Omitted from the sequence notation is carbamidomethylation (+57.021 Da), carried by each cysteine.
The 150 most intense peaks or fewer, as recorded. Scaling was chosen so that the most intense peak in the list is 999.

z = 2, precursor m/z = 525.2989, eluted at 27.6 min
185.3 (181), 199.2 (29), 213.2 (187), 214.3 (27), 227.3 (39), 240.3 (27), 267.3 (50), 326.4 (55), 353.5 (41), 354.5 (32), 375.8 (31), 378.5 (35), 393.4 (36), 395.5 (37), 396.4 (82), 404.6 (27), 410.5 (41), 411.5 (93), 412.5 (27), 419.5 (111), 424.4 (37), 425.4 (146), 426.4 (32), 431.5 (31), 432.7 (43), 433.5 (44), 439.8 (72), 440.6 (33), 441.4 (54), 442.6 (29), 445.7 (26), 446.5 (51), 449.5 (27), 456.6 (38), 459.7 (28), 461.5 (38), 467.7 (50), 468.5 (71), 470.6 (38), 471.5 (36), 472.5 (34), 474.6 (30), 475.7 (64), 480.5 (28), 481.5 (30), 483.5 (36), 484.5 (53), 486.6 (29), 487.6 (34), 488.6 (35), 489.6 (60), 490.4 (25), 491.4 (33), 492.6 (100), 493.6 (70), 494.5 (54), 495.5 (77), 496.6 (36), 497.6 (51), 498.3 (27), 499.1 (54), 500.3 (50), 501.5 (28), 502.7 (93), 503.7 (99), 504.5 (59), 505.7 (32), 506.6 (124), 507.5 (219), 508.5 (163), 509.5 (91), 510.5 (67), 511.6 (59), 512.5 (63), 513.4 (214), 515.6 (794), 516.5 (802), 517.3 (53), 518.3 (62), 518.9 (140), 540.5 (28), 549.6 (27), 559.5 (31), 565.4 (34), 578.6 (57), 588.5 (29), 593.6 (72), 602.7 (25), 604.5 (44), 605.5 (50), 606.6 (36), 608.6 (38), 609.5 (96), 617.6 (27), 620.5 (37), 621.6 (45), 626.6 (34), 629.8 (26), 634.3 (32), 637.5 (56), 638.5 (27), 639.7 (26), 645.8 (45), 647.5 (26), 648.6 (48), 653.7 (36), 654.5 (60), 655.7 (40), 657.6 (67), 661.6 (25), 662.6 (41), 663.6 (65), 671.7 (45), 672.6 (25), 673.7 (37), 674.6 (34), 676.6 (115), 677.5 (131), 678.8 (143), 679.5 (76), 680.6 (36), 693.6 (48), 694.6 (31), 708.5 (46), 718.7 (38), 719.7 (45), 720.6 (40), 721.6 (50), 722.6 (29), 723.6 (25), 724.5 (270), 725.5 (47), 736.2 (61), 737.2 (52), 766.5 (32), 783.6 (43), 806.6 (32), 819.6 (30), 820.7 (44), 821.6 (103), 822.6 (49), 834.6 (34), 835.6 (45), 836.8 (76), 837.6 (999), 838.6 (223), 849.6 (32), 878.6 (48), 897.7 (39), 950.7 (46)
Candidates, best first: {"VLLDNVENK[+6.0201]": "99%"}
Molecular formula: C39[13C]6H78N12O16
Monoisotopic mass: 1048.5860 Da
Organism: Homo sapiens
Observed mass: 1048.583 Da
Assignments: a2+ (185.3); b2+ (213.2); y2+ (267.3); b3+ (326.4); y3+ (396.4); y7++ (419.5); b4+ (441.4); p-H2O++ (516.5); y5+ (609.5); b6+ (654.5); y6+ (724.5); y6+ isotope (725.5); b7-NH3+ (766.5); b7+ (783.6); y7-H2O+ (819.6); y7+ (837.6); y7+ isotope (838.6); b8+ (897.7); y8+ (950.7)

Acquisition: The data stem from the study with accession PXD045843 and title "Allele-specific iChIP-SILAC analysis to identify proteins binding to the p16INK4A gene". Sample species: Homo sapiens. Conditions of this sample: strain: HCT116; material: cells; treatment: anti-FLAG immunoprecipitation (iChIP of p16INK4A locus). The protease here was trypsin. Instrument = LTQ Orbitrap Velos; fragmentation = CID. Fragment masses are of low resolution, good to about 0.5 m/z.